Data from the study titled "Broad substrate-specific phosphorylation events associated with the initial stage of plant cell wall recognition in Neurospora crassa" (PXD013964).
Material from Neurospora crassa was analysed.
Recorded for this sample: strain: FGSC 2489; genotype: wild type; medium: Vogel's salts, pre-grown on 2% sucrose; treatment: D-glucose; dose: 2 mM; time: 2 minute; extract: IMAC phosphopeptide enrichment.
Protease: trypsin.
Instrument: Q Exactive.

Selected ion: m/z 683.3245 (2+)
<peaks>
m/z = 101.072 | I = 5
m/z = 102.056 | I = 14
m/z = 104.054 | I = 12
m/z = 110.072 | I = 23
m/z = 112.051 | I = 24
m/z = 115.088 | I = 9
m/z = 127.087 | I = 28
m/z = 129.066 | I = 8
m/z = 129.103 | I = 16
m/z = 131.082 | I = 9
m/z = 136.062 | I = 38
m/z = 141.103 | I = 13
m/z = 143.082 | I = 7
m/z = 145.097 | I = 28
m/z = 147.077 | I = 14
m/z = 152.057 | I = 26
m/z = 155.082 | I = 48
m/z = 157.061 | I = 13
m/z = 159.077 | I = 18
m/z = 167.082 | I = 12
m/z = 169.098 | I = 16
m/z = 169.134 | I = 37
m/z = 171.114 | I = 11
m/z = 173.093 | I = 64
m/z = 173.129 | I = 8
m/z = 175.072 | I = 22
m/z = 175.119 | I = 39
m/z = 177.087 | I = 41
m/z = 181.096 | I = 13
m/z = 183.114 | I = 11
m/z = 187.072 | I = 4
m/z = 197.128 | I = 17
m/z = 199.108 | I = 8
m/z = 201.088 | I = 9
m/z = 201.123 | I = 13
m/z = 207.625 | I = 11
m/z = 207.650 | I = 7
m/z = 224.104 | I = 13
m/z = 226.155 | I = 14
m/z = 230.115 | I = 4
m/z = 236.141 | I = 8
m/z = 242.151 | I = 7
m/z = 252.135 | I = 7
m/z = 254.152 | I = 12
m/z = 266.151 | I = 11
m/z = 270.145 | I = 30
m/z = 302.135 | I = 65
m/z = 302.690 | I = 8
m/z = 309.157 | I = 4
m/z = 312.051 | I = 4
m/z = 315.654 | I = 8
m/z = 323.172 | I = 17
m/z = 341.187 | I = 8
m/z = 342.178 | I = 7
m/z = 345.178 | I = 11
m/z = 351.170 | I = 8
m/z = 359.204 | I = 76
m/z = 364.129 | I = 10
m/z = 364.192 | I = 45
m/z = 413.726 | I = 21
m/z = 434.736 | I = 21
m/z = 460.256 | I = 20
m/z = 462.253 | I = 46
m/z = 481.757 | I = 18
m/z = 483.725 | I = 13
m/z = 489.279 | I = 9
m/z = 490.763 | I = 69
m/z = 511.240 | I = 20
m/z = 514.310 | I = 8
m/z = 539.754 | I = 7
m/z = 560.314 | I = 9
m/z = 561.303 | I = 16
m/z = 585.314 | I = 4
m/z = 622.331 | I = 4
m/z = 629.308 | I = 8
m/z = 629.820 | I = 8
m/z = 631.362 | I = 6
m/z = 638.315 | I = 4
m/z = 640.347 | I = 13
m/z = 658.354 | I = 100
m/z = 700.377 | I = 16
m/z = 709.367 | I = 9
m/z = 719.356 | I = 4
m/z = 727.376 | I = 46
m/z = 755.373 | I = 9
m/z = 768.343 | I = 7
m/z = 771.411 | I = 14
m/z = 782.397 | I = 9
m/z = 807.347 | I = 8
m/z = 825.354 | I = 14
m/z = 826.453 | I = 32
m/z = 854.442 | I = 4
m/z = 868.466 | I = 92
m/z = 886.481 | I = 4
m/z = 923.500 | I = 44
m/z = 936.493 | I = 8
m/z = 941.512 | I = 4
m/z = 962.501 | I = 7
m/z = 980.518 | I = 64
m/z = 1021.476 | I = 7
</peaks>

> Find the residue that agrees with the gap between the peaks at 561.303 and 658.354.
Observed difference: 97.051. Matching residue: proline (P). Residue mass: 97.053.

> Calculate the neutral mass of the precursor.
Taking the proton mass 1.00728 off the m/z and then multiplying by 2 gives 1364.634 Da.

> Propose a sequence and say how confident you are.
SSIGPVS[Phospho]PTTPSR
Conf.: confident

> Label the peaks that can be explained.
GP-CO internal 127.09
a2 147.08
GP internal 155.08
b2-H2O 157.06
PV-CO internal 169.13
IG internal 171.11
SI-CO internal 173.13
b2 175.07
y1 175.12
PT-H2O internal 181.10
SI-H2O internal 183.11
PV internal 197.13
PT internal 199.11
SI internal 201.12
GPV internal 254.15
b3-H2O 270.15
y3-NH3 342.18
b4 345.18
y3 359.20
PVS[Phospho] internal 364.13
y7-H3PO4++ 364.19
y8-H3PO4++ 413.73
y4 460.26
y9-H3PO4++ 462.25
y10-H3PO4++ 490.76
y9++ 511.24
y10++ 539.75
y5 561.30
y6-H2O 640.35
y6 658.35
y7-H3PO4 727.38
y7-H2O 807.35
y7 825.35
y8-H3PO4 826.45
y9-H3PO4 923.50
y10-H3PO4 980.52
y9 1021.48

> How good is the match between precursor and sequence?
By calculation the m/z is 683.3241, which means an error of +0.5 ppm.

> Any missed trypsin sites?
Missed sites: 0.

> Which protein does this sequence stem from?
Involucrin repeat protein (NCU02793, V5IRA6), residues 10095 to 10107.